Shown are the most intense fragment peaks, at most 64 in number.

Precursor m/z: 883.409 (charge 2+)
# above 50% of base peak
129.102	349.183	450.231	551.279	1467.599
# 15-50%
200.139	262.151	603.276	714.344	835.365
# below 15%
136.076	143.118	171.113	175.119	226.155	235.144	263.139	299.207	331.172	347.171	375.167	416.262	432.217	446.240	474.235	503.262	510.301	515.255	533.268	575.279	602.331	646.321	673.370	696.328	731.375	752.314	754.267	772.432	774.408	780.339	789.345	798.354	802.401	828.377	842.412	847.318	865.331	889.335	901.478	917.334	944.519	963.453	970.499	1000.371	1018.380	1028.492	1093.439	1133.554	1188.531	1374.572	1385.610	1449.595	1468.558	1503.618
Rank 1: VAKPGGYVEC(triox)YTTSSR (90%)
Calculated mass: 1764.7989 Da
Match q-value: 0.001
Assigned peaks: 175.119: y1 +R, 262.151: y2 +S, 349.183: y3 +S, 450.231: y4 +T, 551.279: y5 +T, 714.344: y6 +Y, 865.331: y7 +C(triox), 1093.439: y9 +VE, 1467.599: y13, 798.354: y14++ +K, 171.113: b2 +VA, 299.207: b3 +K, 510.301: b6 +PGG, 673.370: b7 +Y, 772.432: b8 +V, 901.478: b9 +E, 331.172: y3-H2O, 432.217: y4-H2O, 533.268: y5-H2O, 696.328: y6-H2O, 847.318: y7-H2O, 1449.595: y13-H2O, 789.345: y14-H2O++, 143.118: a2, 200.139: int. AK, 226.155: int. KP, 235.144: int. YV-CO, 263.139: int. YV, 375.167: int. PGGY, 474.235: int. PGGYV, 603.276: int. PGGYVE, 136.076: imm(Y)

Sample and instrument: Origin (species): Sordaria macrospora. The sample: strain: R19027 (wild type); genotype: wild type; genome: PRJNA391581; material: mycelium; time: 7 days; medium: BMM liquid medium; method: trypsin digestion, pH 8. The enzyme used for digestion was trypsin.